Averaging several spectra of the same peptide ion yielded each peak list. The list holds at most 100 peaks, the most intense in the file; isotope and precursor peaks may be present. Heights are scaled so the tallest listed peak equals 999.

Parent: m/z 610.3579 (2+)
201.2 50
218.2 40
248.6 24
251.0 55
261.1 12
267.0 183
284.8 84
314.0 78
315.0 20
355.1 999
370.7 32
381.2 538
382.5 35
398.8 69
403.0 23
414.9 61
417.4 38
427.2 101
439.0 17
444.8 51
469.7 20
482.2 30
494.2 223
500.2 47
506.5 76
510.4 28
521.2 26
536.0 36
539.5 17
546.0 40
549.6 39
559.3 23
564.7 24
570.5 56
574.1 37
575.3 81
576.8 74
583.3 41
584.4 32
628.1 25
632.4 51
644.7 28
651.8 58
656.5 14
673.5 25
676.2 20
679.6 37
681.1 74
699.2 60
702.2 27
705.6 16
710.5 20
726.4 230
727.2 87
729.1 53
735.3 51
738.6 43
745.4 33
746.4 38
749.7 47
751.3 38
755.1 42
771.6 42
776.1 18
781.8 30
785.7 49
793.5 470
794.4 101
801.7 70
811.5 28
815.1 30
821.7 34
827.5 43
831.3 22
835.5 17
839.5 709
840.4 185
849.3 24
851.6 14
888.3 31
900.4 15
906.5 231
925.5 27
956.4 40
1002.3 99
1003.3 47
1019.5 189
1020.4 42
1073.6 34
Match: AEILWLLYAK - confident, 99%
Mods: none | Calculated monoisotopic mass: 1218.7012 Da | Share of listed intensity explained: 44% | Taxon: Schizosaccharomyces pombe
Peak labels:
ion	m/z
y2	218.2
y3	381.2
b4	427.2
y4	494.2
y9(2+)	575.3
b6	726.4
y6	793.5
y6 13C	794.4
a7	811.5
b7	839.5
b7 13C	840.4
y7	906.5
y8	1019.5
y8 13C	1020.4
b9	1073.6

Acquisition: Sample from Schizosaccharomyces pombe. Fragment ions were generated by CID. The fragment scans are low resolution (about ±0.5 m/z).